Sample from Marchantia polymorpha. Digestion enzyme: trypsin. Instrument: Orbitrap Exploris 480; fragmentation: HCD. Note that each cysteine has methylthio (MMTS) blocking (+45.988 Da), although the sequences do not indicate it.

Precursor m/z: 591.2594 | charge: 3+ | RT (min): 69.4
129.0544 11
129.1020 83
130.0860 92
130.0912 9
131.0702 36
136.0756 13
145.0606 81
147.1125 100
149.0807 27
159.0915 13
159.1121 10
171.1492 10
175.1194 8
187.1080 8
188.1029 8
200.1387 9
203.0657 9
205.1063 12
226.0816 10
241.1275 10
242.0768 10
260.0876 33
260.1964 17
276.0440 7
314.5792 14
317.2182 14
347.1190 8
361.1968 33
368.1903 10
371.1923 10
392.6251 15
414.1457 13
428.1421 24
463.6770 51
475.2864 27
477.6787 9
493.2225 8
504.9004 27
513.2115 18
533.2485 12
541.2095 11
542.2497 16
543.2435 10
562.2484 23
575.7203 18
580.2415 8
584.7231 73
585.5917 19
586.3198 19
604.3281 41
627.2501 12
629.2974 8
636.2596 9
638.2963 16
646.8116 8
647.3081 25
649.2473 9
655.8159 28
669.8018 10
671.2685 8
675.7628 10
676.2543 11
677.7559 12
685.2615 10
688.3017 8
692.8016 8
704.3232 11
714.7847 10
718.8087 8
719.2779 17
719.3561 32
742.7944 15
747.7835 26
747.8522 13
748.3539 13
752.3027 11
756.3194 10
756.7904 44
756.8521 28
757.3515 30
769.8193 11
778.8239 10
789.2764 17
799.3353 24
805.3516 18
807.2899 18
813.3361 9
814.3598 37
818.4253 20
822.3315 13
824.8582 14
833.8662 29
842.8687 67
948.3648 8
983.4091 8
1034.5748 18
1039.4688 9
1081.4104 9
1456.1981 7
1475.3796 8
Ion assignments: none made
Best hit: not identified
Observed mass: 1770.756 Da